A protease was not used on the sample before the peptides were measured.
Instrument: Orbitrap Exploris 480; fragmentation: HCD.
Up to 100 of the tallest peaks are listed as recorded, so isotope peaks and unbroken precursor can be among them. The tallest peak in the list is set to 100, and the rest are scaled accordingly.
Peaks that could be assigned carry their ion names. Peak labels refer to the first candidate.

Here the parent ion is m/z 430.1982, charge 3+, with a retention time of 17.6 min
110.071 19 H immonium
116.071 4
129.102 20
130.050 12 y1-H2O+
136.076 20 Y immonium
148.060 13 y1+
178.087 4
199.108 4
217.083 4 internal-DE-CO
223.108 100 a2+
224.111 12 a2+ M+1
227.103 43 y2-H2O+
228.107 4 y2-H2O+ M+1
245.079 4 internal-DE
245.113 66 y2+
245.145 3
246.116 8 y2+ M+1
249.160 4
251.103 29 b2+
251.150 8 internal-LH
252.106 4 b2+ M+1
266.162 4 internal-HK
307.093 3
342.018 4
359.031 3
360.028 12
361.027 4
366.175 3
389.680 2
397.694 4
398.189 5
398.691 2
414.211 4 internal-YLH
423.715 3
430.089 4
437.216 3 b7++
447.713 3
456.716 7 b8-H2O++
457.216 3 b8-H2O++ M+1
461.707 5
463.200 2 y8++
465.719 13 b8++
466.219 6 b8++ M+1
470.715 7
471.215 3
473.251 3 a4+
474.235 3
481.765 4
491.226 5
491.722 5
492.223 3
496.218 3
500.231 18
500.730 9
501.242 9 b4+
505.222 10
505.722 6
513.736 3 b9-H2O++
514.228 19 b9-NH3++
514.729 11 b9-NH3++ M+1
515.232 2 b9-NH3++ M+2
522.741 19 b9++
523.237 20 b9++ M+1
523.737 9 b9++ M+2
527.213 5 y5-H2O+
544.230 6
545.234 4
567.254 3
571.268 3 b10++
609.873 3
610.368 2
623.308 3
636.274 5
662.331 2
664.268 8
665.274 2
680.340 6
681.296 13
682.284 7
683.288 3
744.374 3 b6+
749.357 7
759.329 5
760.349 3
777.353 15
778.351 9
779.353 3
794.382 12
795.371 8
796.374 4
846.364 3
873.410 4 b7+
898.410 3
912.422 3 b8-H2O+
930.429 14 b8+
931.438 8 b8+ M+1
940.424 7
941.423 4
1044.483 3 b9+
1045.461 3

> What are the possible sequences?
SYLHKDEGNPE
How sure: 99%

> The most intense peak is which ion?
That peak, m/z 223.108, is a2+: the first 2 residues (SY), charge 1+, minus CO.

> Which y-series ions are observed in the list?
y1, y2 and y8.

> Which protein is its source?
Cyclin-dependent kinase 4 (CDK4, P11802, Homo sapiens), residues 293 to 303.